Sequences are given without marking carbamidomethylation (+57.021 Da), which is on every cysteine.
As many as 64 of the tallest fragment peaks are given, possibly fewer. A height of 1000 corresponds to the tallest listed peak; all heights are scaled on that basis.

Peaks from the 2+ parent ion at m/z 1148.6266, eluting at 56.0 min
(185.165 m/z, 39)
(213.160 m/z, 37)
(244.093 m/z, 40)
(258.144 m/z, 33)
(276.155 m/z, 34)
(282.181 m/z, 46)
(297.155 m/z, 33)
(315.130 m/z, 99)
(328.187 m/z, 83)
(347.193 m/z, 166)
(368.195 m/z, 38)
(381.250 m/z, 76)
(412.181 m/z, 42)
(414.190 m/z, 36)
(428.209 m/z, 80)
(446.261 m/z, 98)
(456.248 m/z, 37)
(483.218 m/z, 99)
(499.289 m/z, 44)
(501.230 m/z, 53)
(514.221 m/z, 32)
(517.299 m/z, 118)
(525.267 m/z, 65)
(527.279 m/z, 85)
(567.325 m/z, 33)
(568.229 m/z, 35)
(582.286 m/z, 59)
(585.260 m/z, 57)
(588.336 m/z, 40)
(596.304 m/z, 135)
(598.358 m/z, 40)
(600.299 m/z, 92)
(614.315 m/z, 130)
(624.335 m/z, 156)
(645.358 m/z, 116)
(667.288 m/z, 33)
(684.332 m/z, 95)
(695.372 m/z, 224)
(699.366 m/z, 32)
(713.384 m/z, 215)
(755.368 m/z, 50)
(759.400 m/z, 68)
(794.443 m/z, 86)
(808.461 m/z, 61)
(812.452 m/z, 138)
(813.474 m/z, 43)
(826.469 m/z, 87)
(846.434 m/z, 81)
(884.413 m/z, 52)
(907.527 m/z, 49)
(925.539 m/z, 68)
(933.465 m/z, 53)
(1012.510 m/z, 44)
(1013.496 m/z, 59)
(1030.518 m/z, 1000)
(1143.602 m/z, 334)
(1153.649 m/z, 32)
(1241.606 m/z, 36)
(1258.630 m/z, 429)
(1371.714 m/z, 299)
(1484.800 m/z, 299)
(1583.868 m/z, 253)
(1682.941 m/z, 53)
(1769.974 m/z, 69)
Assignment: LVDAGASVVLLDLPSSNGAAVAEK
Est. probability: 0.99
Calculated monoisotopic mass: 2295.2322 Da; Precursor error: +2.8 ppm; Share of listed intensity explained: 77%; Taxon: Frankia alni
Annotation: 185.17 = a(2), 213.16 = b(2), 244.09 = int(DAG), 258.14 = y(2)-H2O, 276.16 = y(2), 315.13 = int(DAGA), 328.19 = b(3), 347.19 = y(3), 446.26 = y(4), 456.25 = b(5), 499.29 = y(5)-H2O, 517.30 = y(5), 527.28 = b(6), 588.34 = y(6), 596.30 = b(7)-H2O, 614.32 = b(7), 645.36 = y(7), 695.37 = b(8)-H2O, 713.38 = b(8), 759.40 = y(8), 794.44 = b(9)-H2O, 812.45 = b(9), 846.43 = y(9), 907.53 = b(10)-H2O, 925.54 = b(10), 933.47 = y(10), 1012.51 = y(11)-H2O, 1013.50 = y(11)-NH3, 1030.52 = y(11), 1143.60 = y(12), 1153.65 = b(12), 1241.61 = y(13)-NH3, 1258.63 = y(13), 1371.71 = y(14), 1484.80 = y(15), 1583.87 = y(16), 1682.94 = y(17), 1769.97 = y(18)

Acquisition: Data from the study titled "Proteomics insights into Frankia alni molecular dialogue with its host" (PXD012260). Organism: Frankia alni ACN14a. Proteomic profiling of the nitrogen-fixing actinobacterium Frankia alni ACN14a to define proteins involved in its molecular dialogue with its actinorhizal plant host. The sample: strain: ACN14a. enzyme=trypsin. Instrument used: Q Exactive.